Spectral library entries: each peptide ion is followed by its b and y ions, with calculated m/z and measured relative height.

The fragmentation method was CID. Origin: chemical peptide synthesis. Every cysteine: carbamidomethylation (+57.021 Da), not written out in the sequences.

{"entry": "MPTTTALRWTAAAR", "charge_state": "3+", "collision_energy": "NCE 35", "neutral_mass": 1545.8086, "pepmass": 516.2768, "ms2": [[159.10, 3, "y3^2+"], [175.12, 10, "y1"], [229.10, 36, "b2"], [245.14, 7, "y5^2+"], [246.16, 9, "y2"], [317.19, 13, "y3"], [330.15, 22, "b3"], [338.18, 6, "y6^2+"], [388.23, 19, "y4"], [416.23, 27, "y7^2+"], [431.20, 27, "b4"], [472.77, 610, "y8^2+"], [489.28, 27, "y5"], [508.29, 61, "y9^2+"], [529.78, 8, "b9^2+"], [532.24, 8, "b5"], [558.82, 123, "y10^2+"], [580.30, 17, "b10^2+"], [603.28, 9, "b6"], [609.34, 152, "y11^2+"], [615.82, 9, "b11^2+"], [651.34, 130, "b12^2+"], [659.86, 427, "y12^2+"], [675.36, 33, "y6"], [686.86, 17, "b13^2+"], [708.39, 999, "y13^2+"], [716.36, 14, "b7"], [831.46, 4, "y7"], [872.47, 2, "b8"], [944.54, 4, "y8"], [1015.58, 1, "y9"], [1058.55, 1, "b9"], [1318.72, 1, "y12"]]}

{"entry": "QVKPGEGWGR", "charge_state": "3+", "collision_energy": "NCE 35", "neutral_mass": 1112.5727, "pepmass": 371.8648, "ms2": [[175.12, 72, "y1"], [178.62, 5, "b3^2+"], [209.61, 261, "y3^2+"], [227.14, 29, "b4^2+"], [228.13, 67, "b2"], [232.14, 925, "y2"], [238.12, 744, "y4^2+"], [302.65, 98, "y5^2+"], [320.18, 86, "b6^2+"], [331.16, 100, "y6^2+"], [379.68, 96, "y7^2+"], [418.22, 426, "y3"], [441.73, 40, "b8^2+"], [443.73, 571, "y8^2+"], [470.24, 108, "b9^2+"], [475.24, 903, "y4"], [493.26, 999, "y9^2+"], [510.30, 55, "b5"], [604.28, 52, "y5"], [639.35, 15, "b6"], [661.31, 36, "y6"], [696.37, 4, "b7"], [758.36, 32, "y7"], [886.45, 15, "y8"]]}

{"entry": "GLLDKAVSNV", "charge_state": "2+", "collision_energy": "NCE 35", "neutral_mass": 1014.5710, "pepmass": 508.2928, "ms2": [[171.11, 75, "b2"], [232.13, 100, "y2"], [284.20, 92, "b3"], [319.16, 573, "y3"], [349.22, 2, "b7^2+"], [366.70, 2, "y7^2+"], [399.22, 49, "b4"], [418.23, 93, "y4"], [423.24, 273, "y8^2+"], [449.75, 221, "b9^2+"], [479.78, 18, "y9^2+"], [489.27, 78, "y5"], [527.32, 72, "b5"], [598.36, 101, "b6"], [617.36, 53, "y6"], [697.42, 999, "b7"], [732.39, 284, "y7"], [784.46, 156, "b8"], [845.47, 307, "y8"], [898.50, 119, "b9"]]}

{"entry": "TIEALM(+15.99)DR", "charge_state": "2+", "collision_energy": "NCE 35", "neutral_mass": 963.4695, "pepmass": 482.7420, "ms2": [[175.12, 12, "y1"], [215.14, 225, "b2"], [275.64, 5, "y4^2+"], [290.15, 123, "y2"], [311.15, 1, "y5^2+"], [344.18, 74, "b3"], [375.68, 65, "y6^2+"], [415.22, 52, "b4"], [432.22, 22, "y7^2+"], [437.18, 91, "y3"], [528.30, 23, "b5"], [550.27, 103, "y4"], [621.30, 187, "y5"], [675.34, 21, "b6"], [750.35, 999, "y6"], [790.37, 10, "b7"], [863.43, 2, "y7"]]}

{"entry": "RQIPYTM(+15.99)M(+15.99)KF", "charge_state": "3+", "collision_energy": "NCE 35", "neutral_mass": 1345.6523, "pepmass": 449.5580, "ms2": [[166.09, 230, "y1"], [199.63, 22, "b3^2+"], [221.11, 10, "y3^2+"], [248.16, 165, "b4^2+"], [285.17, 119, "b2"], [294.18, 85, "y2"], [294.63, 85, "y4^2+"], [329.69, 60, "b5^2+"], [345.15, 183, "y5^2+"], [380.21, 204, "b6^2+"], [398.25, 560, "b3"], [426.69, 135, "y6^2+"], [441.22, 999, "y3"], [475.21, 229, "y7^2+"], [495.30, 41, "b4"], [527.25, 52, "b8^2+"], [531.75, 18, "y8^2+"], [588.25, 171, "y4"], [591.29, 298, "b9^2+"], [595.78, 12, "y9^2+"], [658.37, 164, "b5"], [689.30, 265, "y5"], [759.41, 13, "b6"], [852.36, 31, "y6"], [906.45, 2, "b7"], [949.42, 29, "y7"], [1053.49, 2, "b8"]]}

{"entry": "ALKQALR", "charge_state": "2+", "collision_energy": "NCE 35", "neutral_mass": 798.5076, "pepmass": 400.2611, "ms2": [[175.12, 745, "y1"], [185.13, 19, "b2"], [221.14, 5, "b4^2+"], [244.15, 15, "y4^2+"], [288.20, 197, "y2"], [308.20, 16, "y5^2+"], [313.21, 22, "b6^2+"], [313.22, 22, "b3"], [359.24, 13, "y3"], [487.30, 22, "y4"], [512.32, 607, "b5"], [615.39, 4, "y5"], [625.40, 999, "b6"], [728.48, 1, "y6"]]}

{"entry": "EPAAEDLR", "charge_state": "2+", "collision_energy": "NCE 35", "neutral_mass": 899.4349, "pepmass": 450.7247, "ms2": [[175.12, 126, "y1"], [227.10, 4, "b2"], [266.64, 3, "y4^2+"], [288.20, 341, "y2"], [298.14, 1, "b3"], [302.16, 36, "y5^2+"], [337.68, 726, "y6^2+"], [369.18, 7, "b4"], [386.20, 9, "y7^2+"], [403.23, 957, "y3"], [498.22, 1, "b5"], [532.27, 999, "y4"], [603.31, 239, "y5"], [613.25, 111, "b6"], [674.35, 208, "y6"], [726.33, 16, "b7"], [771.40, 1, "y7"]]}

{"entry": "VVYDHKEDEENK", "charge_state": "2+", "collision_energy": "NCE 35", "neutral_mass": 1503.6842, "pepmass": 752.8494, "ms2": [[261.16, 157, "y2"], [362.21, 18, "b3"], [382.16, 4, "y6^2+"], [390.20, 55, "y3"], [446.21, 7, "y7^2+"], [477.23, 155, "b4"], [493.73, 6, "b8^2+"], [514.74, 540, "y8^2+"], [519.24, 365, "y4"], [558.25, 13, "b9^2+"], [572.25, 150, "y9^2+"], [614.29, 195, "b5"], [622.78, 48, "b10^2+"], [634.27, 176, "y5"], [653.78, 999, "y10^2+"], [679.80, 276, "b11^2+"], [703.32, 217, "y11^2+"], [742.39, 147, "b6"], [763.31, 179, "y6"], [871.43, 98, "b7"], [891.41, 288, "y7"], [986.46, 541, "b8"], [1028.46, 755, "y8"], [1115.50, 148, "b9"], [1143.49, 217, "y9"], [1244.54, 348, "b10"], [1306.55, 210, "y10"], [1358.59, 89, "b11"]]}

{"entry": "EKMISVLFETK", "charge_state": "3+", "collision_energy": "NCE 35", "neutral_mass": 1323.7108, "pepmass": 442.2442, "ms2": [[147.11, 23, "y1"], [189.11, 13, "y3^2+"], [195.10, 3, "b3^2+"], [248.16, 33, "y2"], [258.14, 11, "b2"], [262.64, 85, "y4^2+"], [295.15, 12, "b5^2+"], [319.18, 338, "y5^2+"], [344.69, 57, "b6^2+"], [368.72, 120, "y6^2+"], [377.20, 70, "y3"], [389.19, 18, "b3"], [401.23, 265, "b7^2+"], [412.23, 90, "y7^2+"], [502.27, 71, "b4"], [524.27, 999, "y4"], [534.29, 14, "y9^2+"], [539.29, 27, "b9^2+"], [589.30, 58, "b5"], [598.34, 22, "y10^2+"], [637.36, 414, "y5"], [688.37, 121, "b6"], [736.42, 52, "y6"], [801.45, 12, "b7"], [823.46, 7, "y7"], [936.54, 1, "y8"], [1067.58, 1, "y9"]]}

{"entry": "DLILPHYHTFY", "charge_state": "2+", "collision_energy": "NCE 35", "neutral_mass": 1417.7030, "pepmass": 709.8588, "ms2": [[229.12, 147, "b2"], [329.15, 50, "y2"], [342.20, 381, "b3"], [345.20, 2, "b6^2+"], [426.73, 4, "b7^2+"], [430.20, 15, "y3"], [434.19, 30, "y6^2+"], [455.29, 125, "b4"], [482.72, 69, "y7^2+"], [495.26, 10, "b8^2+"], [539.26, 135, "y8^2+"], [545.79, 149, "b9^2+"], [552.34, 16, "b5"], [567.26, 43, "y4"], [595.80, 258, "y9^2+"], [619.32, 386, "b10^2+"], [652.35, 117, "y10^2+"], [689.40, 45, "b6"], [730.32, 44, "y5"], [852.46, 35, "b7"], [867.38, 58, "y6"], [964.43, 999, "y7"], [989.52, 97, "b8"], [1077.52, 327, "y8"], [1090.57, 97, "b9"], [1190.60, 43, "y9"], [1237.64, 14, "b10"]]}

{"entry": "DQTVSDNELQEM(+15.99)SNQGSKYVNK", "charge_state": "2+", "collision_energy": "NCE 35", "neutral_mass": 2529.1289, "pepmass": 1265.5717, "ms2": [[360.22, 26, "y3"], [444.21, 27, "b4"], [523.29, 207, "y4"], [646.27, 36, "b6"], [651.38, 81, "y5"], [738.41, 36, "y6"], [760.31, 36, "b7"], [795.44, 242, "y7"], [821.40, 31, "y14^2+"], [885.92, 23, "y15^2+"], [889.35, 171, "b8"], [923.49, 79, "y8"], [942.94, 999, "y16^2+"], [1000.45, 132, "y17^2+"], [1002.44, 101, "b9"], [1004.43, 17, "b18^2+"], [1037.54, 161, "y9"], [1043.97, 584, "y18^2+"], [1093.51, 174, "y19^2+"], [1124.57, 352, "y10"], [1130.50, 94, "b10"], [1135.50, 78, "b20^2+"], [1144.03, 428, "y20^2+"], [1192.52, 87, "b21^2+"], [1208.06, 818, "y21^2+"], [1271.60, 58, "y11"]]}

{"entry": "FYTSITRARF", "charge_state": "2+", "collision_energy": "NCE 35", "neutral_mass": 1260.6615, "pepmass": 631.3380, "ms2": [[311.14, 29, "b2"], [322.19, 5, "y2"], [325.69, 3, "y5^2+"], [382.23, 3, "y6^2+"], [393.22, 21, "y3"], [412.19, 17, "b3"], [425.75, 9, "y7^2+"], [435.23, 3, "b7^2+"], [470.75, 1, "b8^2+"], [476.27, 20, "y8^2+"], [499.22, 5, "b4"], [548.80, 124, "b9^2+"], [549.33, 59, "y4"], [557.80, 999, "y9^2+"], [612.30, 7, "b5"], [650.37, 5, "y5"], [713.35, 2, "b6"], [763.46, 4, "y6"], [850.49, 6, "y7"], [869.45, 17, "b7"], [940.49, 13, "b8"], [951.54, 12, "y8"], [1096.59, 1, "b9"], [1114.60, 1, "y9"]]}